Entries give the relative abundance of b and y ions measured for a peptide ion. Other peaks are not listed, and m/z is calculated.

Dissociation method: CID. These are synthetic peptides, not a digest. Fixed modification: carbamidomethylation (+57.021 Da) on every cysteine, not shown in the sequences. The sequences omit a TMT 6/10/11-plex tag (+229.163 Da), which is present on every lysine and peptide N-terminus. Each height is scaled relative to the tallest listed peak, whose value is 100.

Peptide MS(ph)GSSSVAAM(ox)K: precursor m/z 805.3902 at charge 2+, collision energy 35
361.2107 (7) "b1"
376.2757 (18) "y1"
523.3112 (10) "y2"
528.2090 (11) "b2"
585.2305 (3) "b3"
594.3483 (10) "y3"
665.3854 (19) "y4"
672.2626 (4) "b4"
759.2946 (17) "b5"
764.4538 (100) "y5"
846.3266 (2) "b6"
851.4858 (15) "y6"
938.5178 (7) "y7"
945.3950 (2) "b7"
1016.4321 (9) "b8"
1025.5498 (5) "y8"
1082.5713 (48) "y9"
1087.4692 (9) "b9"
1234.5046 (7) "b10"
1249.5697 (5) "y10"

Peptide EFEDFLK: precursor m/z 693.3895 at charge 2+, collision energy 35
359.2128 (19) "b1"
376.2757 (24) "y1"
489.3598 (11) "y2"
506.2812 (10) "b2"
635.3238 (24) "b3"
636.4282 (95) "y3"
750.3508 (100) "b4"
751.4551 (36) "y4"
880.4977 (12) "y5"
897.4192 (16) "b5"
1010.5032 (17) "b6"
1027.5662 (29) "y6"

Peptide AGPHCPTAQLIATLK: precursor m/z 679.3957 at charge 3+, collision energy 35
376.2757 (35) "y1"
475.7394 (4) "b7++"
489.3598 (19) "y2"
511.2580 (8) "b8++"
543.8578 (1) "y8++"
575.2872 (59) "b9++"
590.4075 (34) "y3"
592.3405 (7) "b4"
594.3817 (1) "y9++"
631.8293 (100) "b10++"
642.9081 (4) "y10++"
661.4446 (46) "y4"
688.3713 (28) "b11++"
722.9234 (3) "y11++"
723.8899 (57) "b12++"
752.3711 (11) "b5"
774.5287 (42) "y5"
830.9557 (7) "b14++"
887.6127 (7) "y6"
1015.6713 (3) "y7"
1021.5087 (3) "b8"
1086.7084 (1) "y8"
1284.8088 (1) "y10"

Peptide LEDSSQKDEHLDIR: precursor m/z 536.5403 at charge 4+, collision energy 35
175.1190 (1) "y1"
288.2030 (29) "y2"
327.1901 (2) "y5++"
391.7114 (5) "y6++"
403.2299 (20) "y3"
472.2969 (1) "b2"
516.3140 (4) "y4"
519.6125 (9) "y11+++"
543.2825 (5) "b10+++"
580.9771 (3) "b11+++"
587.3238 (7) "b3"
619.3195 (100) "b12+++"
623.8558 (1) "b7++"
627.8538 (2) "y8++"
653.3729 (2) "y5"
657.0142 (1) "b13+++"
674.3558 (1) "b4"
681.3693 (18) "b8++"
745.8906 (9) "b9++"

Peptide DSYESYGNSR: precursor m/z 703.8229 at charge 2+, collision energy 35
262.1510 (4) "y2"
342.1590 (5) "y6++"
345.1971 (50) "b1"
376.1939 (3) "y3"
432.2292 (22) "b2"
433.2154 (13) "y4"
595.2925 (32) "b3"
596.2787 (20) "y5"
683.3107 (100) "y6"
724.3351 (82) "b4"
811.3671 (49) "b5"
812.3533 (40) "y7"
974.4305 (32) "b6"
975.4166 (32) "y8"
1031.4519 (24) "b7"
1062.4487 (84) "y9"
1145.4949 (20) "b8"
1232.5269 (19) "b9"

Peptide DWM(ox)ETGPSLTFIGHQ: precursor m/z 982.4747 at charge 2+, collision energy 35
284.1353 (9) "y2"
341.1568 (36) "y3"
345.1971 (27) "b1"
454.2408 (27) "y4"
528.7773 (5) "y10++"
531.2765 (18) "b2"
601.3093 (32) "y5"
678.3119 (14) "b3"
702.3569 (41) "y6"
807.3544 (36) "b4"
815.4410 (18) "y7"
902.4730 (27) "y8"
908.4022 (59) "b5"
909.4401 (86) "b14++"
965.4236 (50) "b6"
999.5258 (23) "y9"
1056.5472 (36) "y10"
1062.4763 (5) "b7"
1149.5084 (18) "b8"
1157.5950 (32) "y11"
1262.5924 (41) "b9"
1286.6376 (14) "y12"
1363.6401 (41) "b10"
1433.6730 (9) "y13"
1510.7085 (41) "b11"
1619.7522 (14) "y14"
1623.7926 (100) "b12"
1680.8141 (68) "b13"

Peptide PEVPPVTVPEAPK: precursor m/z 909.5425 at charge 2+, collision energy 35
376.2757 (9) "y1"
456.2656 (55) "b2"
473.3285 (23) "y2"
544.3656 (20) "y3"
555.3340 (76) "b3"
632.3792 (10) "y10++"
652.3867 (6) "b4"
681.9133 (1) "y11++"
770.4610 (71) "y5"
848.5079 (6) "b6"
869.5294 (10) "y6"
949.5556 (8) "b7"
970.5771 (7) "y7"
1048.6240 (22) "b8"
1166.6982 (8) "y9"
1263.7510 (100) "y10"
1274.7194 (10) "b10"
1345.7565 (12) "b11"
1362.8195 (5) "y11"

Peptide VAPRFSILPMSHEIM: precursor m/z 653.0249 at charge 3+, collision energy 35
557.3527 (50) "b8++"
605.8791 (7) "b9++"
671.3994 (36) "b10++"
714.9153 (100) "b11++"
783.4448 (36) "b12++"
844.3692 (7) "y7"
847.9661 (50) "b13++"

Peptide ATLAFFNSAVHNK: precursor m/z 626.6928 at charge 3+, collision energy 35
301.2073 (3) "b1"
314.1924 (47) "y3++"
363.7266 (9) "y4++"
376.2757 (45) "y1"
399.2452 (5) "y5++"
402.2550 (4) "b2"
442.7612 (6) "y6++"
490.3187 (100) "y2"
499.7827 (4) "y7++"
515.3391 (8) "b3"
573.3169 (11) "y8++"
586.3762 (33) "b4"
646.8511 (2) "y9++"
682.3696 (4) "y10++"
694.8798 (33) "b11++"
726.4460 (30) "y4"
733.4446 (69) "b5"
738.9117 (3) "y11++"
751.9013 (29) "b12++"
789.4355 (6) "y12++"
797.4831 (9) "y5"
880.5130 (21) "b6"
884.5151 (6) "y6"
994.5559 (9) "b7"
998.5580 (5) "y7"
1081.5880 (4) "b8"
1145.6265 (1) "y8"
1152.6251 (14) "b9"
1251.6935 (25) "b10"